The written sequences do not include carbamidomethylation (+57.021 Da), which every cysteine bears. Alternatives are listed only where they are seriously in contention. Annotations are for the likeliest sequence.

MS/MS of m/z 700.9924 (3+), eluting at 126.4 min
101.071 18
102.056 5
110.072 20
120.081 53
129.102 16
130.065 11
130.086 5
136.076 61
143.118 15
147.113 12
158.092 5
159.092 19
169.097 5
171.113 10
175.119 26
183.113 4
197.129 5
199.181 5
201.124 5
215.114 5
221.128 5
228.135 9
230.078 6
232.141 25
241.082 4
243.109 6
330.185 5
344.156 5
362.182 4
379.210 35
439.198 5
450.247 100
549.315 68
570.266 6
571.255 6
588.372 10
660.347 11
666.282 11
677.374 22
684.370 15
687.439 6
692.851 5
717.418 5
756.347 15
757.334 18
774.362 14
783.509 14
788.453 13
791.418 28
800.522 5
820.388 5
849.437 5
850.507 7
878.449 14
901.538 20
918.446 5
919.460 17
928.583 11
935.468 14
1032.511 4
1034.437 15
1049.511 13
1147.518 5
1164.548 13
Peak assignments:
175.12,y1 +R
232.14,y2 +G
379.21,y3 +F
450.25,y4 +A
549.32,y5 +V
677.37,y6 +Q
791.42,y7 +N
878.45,y8 +S
935.47,y9 +G
1049.51,y10 +N
1164.55,y11 +D
774.36,b6
158.09,y1-NH3
215.11,y2-NH3
362.18,y3-NH3
660.35,y6-NH3
918.45,y9-NH3
1147.52,y11-NH3
570.27,b5-H2O
571.26,b5-NH3
756.35,b6-H2O
1034.44,b8-H2O
101.07,a1
143.12,int(VA-CO)
171.11,int(VA)
228.14,int(QV)
230.08,int(DN)
243.11,int(NQ)
120.08,imm(F)
136.08,imm(Y)
159.09,imm(W)
Top candidate: QPFTNWYDNGSNQVAFGR, 99%
Modified residues: none | Precursor mass error: +5.0 ppm | Explained intensity: 69% | Neutral mass: 2099.955 Da | Residues the ladder does not order: Q1-W6

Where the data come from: In terms of species, the sample is from Homo sapiens. Experimental condition: material: stimulated saliva; extract: LysC and trypsin digest; method: nano-LC C18 reversed phase, Q Exactive HF, top12 DDA HCD. The fragmentation method was HCD.